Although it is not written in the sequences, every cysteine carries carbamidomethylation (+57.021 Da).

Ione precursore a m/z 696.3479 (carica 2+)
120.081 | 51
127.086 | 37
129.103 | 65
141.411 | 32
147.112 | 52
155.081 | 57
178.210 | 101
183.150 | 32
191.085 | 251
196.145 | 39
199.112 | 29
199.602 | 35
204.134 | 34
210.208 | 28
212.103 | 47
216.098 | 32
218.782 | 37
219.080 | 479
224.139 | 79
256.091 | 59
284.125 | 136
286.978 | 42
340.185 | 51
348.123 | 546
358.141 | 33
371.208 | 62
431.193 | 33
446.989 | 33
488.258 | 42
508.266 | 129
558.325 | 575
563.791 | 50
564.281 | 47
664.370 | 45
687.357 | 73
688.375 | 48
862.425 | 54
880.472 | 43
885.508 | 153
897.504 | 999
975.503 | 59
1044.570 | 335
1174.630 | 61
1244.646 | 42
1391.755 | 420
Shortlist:
1. M[Oxidation]AEFPLEPNLSK, high
Modifications: oxidation on M1; Chemical formula: C62H98N14O20S; Monoisotopic mass: 1390.6803 Da; Bond coverage: 7 of 11; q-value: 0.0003; Precursor neutral mass: 1390.681 Da; Stretches of unproven order: P5-L6, P8-S11
Peak assignments:
120.081 | 51 = imm. F
127.086 | 37 = ?
129.103 | 65 = y1-H2O
141.411 | 32 = ?
147.112 | 52 = y1
155.081 | 57 = b2-CH4SO
178.210 | 101 = ?
183.150 | 32 = ?
191.085 | 251 = a2
196.145 | 39 = ?
199.112 | 29 = ?
199.602 | 35 = ?
204.134 | 34 = ?
210.208 | 28 = ?
212.103 | 47 = int PN
216.098 | 32 = ?
218.782 | 37 = ?
219.080 | 479 = b2
224.139 | 79 = ?
256.091 | 59 = ?
284.125 | 136 = b3-CH4SO
286.978 | 42 = ?
340.185 | 51 = int PLE
348.123 | 546 = b3
358.141 | 33 = ?
371.208 | 62 = ?
431.193 | 33 = b4-CH4SO
446.989 | 33 = ?
488.258 | 42 = ?
508.266 | 129 = ?
558.325 | 575 = y5
563.791 | 50 = ?
564.281 | 47 = ?
664.370 | 45 = int PLEPNL
687.357 | 73 = y6
688.375 | 48 = ?
862.425 | 54 = ?
880.472 | 43 = y8-NH3
885.508 | 153 = ?
897.504 | 999 = y8
975.503 | 59 = ?
1044.570 | 335 = y9
1174.630 | 61 = ?
1244.646 | 42 = y11
1391.755 | 420 = ?

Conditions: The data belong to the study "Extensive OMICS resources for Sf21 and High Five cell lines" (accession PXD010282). Species listed for the study: Spodoptera frugiperda and Trichoplusia ni. The proteins had been digested by trypsin. The software merged each recognised isotope cluster into one peak at charge 1.